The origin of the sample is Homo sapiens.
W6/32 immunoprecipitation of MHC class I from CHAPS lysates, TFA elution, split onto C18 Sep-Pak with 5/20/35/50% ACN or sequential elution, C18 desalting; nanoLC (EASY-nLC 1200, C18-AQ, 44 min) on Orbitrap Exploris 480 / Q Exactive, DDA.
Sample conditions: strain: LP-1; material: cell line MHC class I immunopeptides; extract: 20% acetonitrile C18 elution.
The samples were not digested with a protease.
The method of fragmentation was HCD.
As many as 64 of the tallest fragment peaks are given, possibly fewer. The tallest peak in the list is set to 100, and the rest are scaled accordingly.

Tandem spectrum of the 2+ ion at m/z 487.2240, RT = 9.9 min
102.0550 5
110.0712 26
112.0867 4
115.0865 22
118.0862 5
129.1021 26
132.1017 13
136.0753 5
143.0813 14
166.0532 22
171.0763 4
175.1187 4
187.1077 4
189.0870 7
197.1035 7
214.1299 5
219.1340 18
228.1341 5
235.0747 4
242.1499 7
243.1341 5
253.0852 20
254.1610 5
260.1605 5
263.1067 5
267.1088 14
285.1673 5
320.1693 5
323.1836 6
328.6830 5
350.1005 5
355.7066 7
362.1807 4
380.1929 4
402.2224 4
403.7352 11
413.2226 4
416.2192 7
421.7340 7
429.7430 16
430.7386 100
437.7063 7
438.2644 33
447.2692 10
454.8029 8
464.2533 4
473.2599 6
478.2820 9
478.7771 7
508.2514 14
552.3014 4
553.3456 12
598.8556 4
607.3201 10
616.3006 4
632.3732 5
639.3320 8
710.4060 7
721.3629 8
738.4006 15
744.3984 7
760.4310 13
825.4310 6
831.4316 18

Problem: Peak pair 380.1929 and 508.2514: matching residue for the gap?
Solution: For a gap of 128.0585, the match is glutamine (Q), with residue mass 128.0586.

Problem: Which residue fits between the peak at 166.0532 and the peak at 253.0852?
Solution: The step is 87.0320; serine (S) has residue mass 87.0320 and matches it.

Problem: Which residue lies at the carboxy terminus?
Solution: Methionine (M).

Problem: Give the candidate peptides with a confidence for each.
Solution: HELQVNSM(+15.99), probability 99%

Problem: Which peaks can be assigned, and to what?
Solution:
110.0712 → imm H
166.0532 → y1
253.0852 → y2
508.2514 → b4
267.1088 → b2
607.3201 → b5
721.3629 → b6
189.0870 → y2-CH4SO
102.0550 → imm E
350.1005 → y3-NH3
380.1929 → b3
362.1807 → b3-H2O
235.0747 → y2-H2O

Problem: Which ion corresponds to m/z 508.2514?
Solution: That's b4 at m/z 508.2514, in other words the first 4 residues (HELQ), charge 1+.

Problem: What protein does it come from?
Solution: Solute carrier family 35 member E3 (SLC35E3, Q7Z769), residues 178 to 185.

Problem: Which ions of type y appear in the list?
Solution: y1 and y2.